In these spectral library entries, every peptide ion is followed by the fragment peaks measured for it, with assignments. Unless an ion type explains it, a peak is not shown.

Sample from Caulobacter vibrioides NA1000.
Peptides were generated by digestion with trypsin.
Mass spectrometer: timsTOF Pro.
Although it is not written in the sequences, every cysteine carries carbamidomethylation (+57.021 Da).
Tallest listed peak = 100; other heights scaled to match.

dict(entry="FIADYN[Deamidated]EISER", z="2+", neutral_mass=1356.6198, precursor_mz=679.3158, msms=[(233.1667,29,"a2"),(261.1597,33,"b2"),(332.1943,10,"b3"),(350.1332,4,"int. ADY"),(391.1916,7,"y3"),(408.1419,3,"int. YN[Deamidated]E"),(447.2220,3,"b4"),(504.2834,14,"y4"),(582.2957,3,"a5"),(610.2907,8,"b5"),(633.3181,14,"y5"),(748.3523,40,"y6"),(911.4149,12,"y7"),(1026.4387,30,"y8"),(1097.4762,100,"y9"),(1210.5607,16,"y10")])
Estimated confidence: 0.99

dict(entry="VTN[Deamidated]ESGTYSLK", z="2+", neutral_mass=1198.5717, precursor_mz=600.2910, msms=[(245.0757,3,"int. N[Deamidated]E"),(346.1252,4,"int. TN[Deamidated]E"),(510.2939,3,"y4"),(541.7526,10,"y10-H2O++"),(589.2462,4,"b6"),(591.2828,2,"parent-H2O++"),(591.7856,5,"parent-NH3++"),(611.3443,4,"y5"),(668.3641,2,"y6"),(737.3734,2,"y7-H2O"),(755.3872,53,"y7"),(867.4171,2,"y8-NH3"),(884.4287,10,"y8"),(981.4378,4,"y9-H2O"),(999.4599,76,"y9"),(1100.5103,100,"y10")])
Estimated confidence: 0.99